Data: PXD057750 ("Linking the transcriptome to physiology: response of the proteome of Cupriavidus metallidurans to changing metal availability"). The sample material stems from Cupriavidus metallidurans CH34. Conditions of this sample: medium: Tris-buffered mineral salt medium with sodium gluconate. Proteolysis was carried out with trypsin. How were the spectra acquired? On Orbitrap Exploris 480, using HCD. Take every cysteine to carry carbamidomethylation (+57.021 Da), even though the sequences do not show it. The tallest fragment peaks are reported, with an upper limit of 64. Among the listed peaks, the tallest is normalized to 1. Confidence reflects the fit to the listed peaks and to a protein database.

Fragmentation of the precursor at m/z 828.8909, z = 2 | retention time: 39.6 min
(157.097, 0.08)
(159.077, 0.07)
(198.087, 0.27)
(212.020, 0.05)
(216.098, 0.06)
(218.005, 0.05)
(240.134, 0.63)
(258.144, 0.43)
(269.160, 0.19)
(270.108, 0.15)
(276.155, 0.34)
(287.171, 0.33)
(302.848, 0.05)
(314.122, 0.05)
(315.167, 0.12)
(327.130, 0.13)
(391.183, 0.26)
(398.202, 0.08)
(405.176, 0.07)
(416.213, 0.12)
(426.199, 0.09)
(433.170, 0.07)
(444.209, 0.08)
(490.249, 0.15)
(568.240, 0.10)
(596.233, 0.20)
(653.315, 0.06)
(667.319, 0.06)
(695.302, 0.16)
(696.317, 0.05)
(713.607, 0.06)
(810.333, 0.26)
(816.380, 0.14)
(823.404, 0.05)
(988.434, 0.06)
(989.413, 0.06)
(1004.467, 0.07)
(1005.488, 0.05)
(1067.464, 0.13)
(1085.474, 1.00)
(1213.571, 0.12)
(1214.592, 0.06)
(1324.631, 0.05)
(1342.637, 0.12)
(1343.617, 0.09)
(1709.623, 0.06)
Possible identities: {"GTGVEKPGDYYVDEK": "99%"}
Mods: none | Elemental formula: C73H109N17O27 | Theoretical neutral mass: 1655.7679 Da | Matched intensity: 68% | Bonds covered: 11 of 14 | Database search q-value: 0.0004 | Species: Cupriavidus metallidurans | Observed mass: 1655.767 Da
Annotated peaks: 276.155: y(2), 391.183: y(3), 490.249: y(4), 653.315: y(5), 816.380: y(6), 988.434: y(8), 1085.474: y(9), 1213.571: y(10), 159.077: b(2), 216.098: b(3), 315.167: b(4), 444.209: b(5), 1004.467: b(10), 258.144: y(2)-H2O, 1067.464: y(9)-H2O, 198.087: b(3)-H2O, 426.199: b(5)-H2O, 823.404: b(9)-H2O, 287.171: a(4), 416.213: a(5), 157.097: int GV, 270.108: int PGD, 398.202: int KPGD, 433.170: int PGDY, 596.233: int PGDYY, 695.302: int PGDYYV